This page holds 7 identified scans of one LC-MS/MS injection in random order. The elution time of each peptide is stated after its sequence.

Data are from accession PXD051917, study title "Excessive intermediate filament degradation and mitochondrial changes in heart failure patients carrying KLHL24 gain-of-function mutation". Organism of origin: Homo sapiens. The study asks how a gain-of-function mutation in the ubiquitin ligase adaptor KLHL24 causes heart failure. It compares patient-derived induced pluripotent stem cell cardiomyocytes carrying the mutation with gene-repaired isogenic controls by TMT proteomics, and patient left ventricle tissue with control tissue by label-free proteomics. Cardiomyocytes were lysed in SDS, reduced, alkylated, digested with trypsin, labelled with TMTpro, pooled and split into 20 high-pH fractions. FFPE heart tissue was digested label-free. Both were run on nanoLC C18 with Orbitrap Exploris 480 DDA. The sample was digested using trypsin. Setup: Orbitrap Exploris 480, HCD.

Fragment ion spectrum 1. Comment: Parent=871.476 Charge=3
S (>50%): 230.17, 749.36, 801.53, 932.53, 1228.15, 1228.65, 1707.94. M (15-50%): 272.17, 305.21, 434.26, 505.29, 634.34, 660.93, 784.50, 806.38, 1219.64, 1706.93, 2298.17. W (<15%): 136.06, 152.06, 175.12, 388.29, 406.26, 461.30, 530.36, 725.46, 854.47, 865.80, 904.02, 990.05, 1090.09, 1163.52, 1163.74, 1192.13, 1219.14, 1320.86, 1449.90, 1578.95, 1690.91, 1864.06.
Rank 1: (+304.21)-EAEDGPMEESK(+304.21)PK(+304.21)PR (0.99)
Peak assignments: 175.12 (y1), 272.17 (y2), 305.21 (cleaved tag), 406.26 (a1), 434.26 (b1), 505.29 (b2), 530.36 (int K(+304.21)P), 634.34 (b3), 660.93 (y6++), 725.46 (y7++), 749.36 (b4), 784.50 (y4-NH3), 801.53 (y4), 806.38 (b5), 865.80 (precursor-NH3+++), 904.02 (y10++), 932.53 (y11++), 990.05 (y12++), 1090.09 (y14++), 1163.52 (b8), 1320.86 (y6), 1449.90 (y7), 1578.95 (y8), 1864.06 (y11)
Recorded at 64.8 min

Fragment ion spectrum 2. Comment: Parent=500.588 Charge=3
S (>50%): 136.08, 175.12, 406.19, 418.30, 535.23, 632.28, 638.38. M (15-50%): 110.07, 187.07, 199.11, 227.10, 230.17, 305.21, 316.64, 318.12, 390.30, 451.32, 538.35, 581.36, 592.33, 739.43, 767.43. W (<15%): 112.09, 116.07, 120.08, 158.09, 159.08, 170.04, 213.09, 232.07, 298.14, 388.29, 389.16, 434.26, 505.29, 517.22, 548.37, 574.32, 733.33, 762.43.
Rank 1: (+304.21)-IYGETPEAC(+57.02)R (0.99)
Peak assignments: 112.09 (R-NH3 immonium), 136.08 (Y immonium), 158.09 (y1-NH3), 159.08 (int GE-CO), 175.12 (y1), 187.07 (int GE), 199.11 (int TP), 227.10 (int PE), 232.07 (int AC(+57.02)), 298.14 (int PEA), 305.21 (cleaved tag), 316.64 (y5++), 318.12 (y2-NH3), 389.16 (y3-NH3), 390.30 (a1), 406.19 (y3), 418.30 (b1), 517.22 (y4-H2O), 535.23 (y4), 581.36 (b2), 632.28 (y5), 638.38 (b3), 733.33 (y6), 739.43 (a4), 767.43 (b4)
Recorded at 67.9 min

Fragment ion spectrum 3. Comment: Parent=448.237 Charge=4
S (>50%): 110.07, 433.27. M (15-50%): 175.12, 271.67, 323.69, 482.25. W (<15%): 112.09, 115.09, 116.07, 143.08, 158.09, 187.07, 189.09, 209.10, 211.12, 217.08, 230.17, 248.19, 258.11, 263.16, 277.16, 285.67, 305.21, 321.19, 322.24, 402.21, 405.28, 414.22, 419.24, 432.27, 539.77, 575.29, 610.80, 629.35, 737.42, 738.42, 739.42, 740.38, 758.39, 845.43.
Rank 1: (+304.21)-QHAADTSEARPFR (0.99)
Peak assignments: 110.07 (H immonium), 112.09 (R-NH3 immonium), 115.09 (int AA-CO), 143.08 (int AA), 158.09 (y1-NH3), 175.12 (y1), 187.07 (int AD), 189.09 (int TS), 209.10 (int HA), 217.08 (int DT), 258.11 (int AAD), 277.16 (b2-NH3++), 285.67 (b2++), 305.21 (cleaved tag), 321.19 (b3++), 323.69 (y5++), 402.21 (y3-NH3), 405.28 (a1), 414.22 (b5++), 419.24 (y3), 433.27 (b1), 482.25 (y8++), 539.77 (y9++), 575.29 (y10++), 610.80 (y11++), 629.35 (y5-NH3), 758.39 (y6-NH3), 845.43 (y7-NH3)
Recorded at 47.0 min

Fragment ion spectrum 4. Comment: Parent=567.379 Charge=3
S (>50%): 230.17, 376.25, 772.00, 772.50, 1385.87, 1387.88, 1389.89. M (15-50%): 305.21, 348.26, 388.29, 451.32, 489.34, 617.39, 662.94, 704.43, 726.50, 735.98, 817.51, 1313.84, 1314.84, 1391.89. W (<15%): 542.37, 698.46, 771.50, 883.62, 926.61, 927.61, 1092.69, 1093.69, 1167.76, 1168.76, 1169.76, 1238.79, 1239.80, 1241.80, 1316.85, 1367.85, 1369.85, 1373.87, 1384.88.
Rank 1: (+304.21)-AIQSLK(+304.21)K(+304.21) (0.99)
Peak assignments: 305.21 (cleaved tag), 348.26 (a1), 376.25 (b1), 451.32 (y1), 489.34 (b2), 542.37 (y4++), 617.39 (b3), 662.94 (y6++), 704.43 (b4), 817.51 (b5), 883.62 (y2)
Recorded at 78.9 min

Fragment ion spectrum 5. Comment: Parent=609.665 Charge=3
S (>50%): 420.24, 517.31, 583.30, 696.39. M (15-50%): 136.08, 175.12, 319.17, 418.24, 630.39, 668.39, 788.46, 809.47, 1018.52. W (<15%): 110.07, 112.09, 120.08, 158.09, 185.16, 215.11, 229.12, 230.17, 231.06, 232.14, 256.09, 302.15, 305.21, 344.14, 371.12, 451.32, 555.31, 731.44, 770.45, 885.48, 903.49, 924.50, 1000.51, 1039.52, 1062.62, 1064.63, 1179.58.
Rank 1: (+304.21)-DYLLDDGTLVVSGR (0.99)
Peak assignments: 112.09 (R-NH3 immonium), 136.08 (Y immonium), 158.09 (y1-NH3), 175.12 (y1), 215.11 (y2-NH3), 229.12 (int LD), 231.06 (int DD), 232.14 (y2), 302.15 (y3-NH3), 305.21 (cleaved tag), 319.17 (y3), 344.14 (int LDD), 418.24 (y4), 420.24 (b1), 517.31 (y5), 555.31 (a2), 583.30 (b2), 630.39 (y6), 668.39 (a3), 696.39 (b3), 731.44 (y7), 770.45 (y8-H2O), 788.46 (y8), 809.47 (b4), 885.48 (y9-H2O), 903.49 (y9), 924.50 (b5), 1000.51 (y10-H2O), 1018.52 (y10), 1039.52 (b6), 1179.58 (b8-H2O)
Recorded at 104.3 min

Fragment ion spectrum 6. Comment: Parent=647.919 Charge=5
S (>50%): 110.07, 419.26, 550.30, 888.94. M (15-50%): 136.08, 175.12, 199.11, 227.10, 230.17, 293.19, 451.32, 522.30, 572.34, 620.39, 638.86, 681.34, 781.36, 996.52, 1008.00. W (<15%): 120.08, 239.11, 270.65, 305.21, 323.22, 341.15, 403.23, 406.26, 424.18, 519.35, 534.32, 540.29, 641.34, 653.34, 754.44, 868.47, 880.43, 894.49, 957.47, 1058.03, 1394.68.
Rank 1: (+304.21)-NMMPENTVTHPERPWDQGGITHLDR (0.99)
Peak assignments: 110.07 (H immonium), 175.12 (y1), 199.11 (int PE-CO), 227.10 (int PE), 239.11 (int TH), 270.65 (y4++), 305.21 (cleaved tag), 341.15 (int PEN), 403.23 (y3), 419.26 (b1), 522.30 (a2), 540.29 (y4), 550.30 (b2), 641.34 (y5), 653.34 (a3), 681.34 (b3), 781.36 (int PERPWD), 868.47 (y8), 880.43 (y15-NH3++), 888.94 (y15++), 957.47 (y16++), 996.52 (y9), 1008.00 (y17++), 1394.68 (y12)
Recorded at 84.3 min

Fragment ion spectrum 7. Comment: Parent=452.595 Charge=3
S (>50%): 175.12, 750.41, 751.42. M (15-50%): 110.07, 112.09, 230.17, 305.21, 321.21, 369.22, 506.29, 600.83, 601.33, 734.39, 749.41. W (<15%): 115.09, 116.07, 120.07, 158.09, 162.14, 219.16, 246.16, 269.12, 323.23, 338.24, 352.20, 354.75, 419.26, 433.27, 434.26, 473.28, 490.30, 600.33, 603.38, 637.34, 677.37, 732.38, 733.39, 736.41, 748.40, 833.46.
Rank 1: (+304.21)-NSPVERPPR (0.99)
Peak assignments: 112.09 (R-NH3 immonium), 158.09 (y1-NH3), 175.12 (y1), 305.21 (cleaved tag), 352.20 (y3-NH3), 369.22 (y3), 419.26 (b1), 506.29 (b2), 637.34 (y5-NH3), 736.41 (y6-NH3), 833.46 (y7-NH3)
Recorded at 44.9 min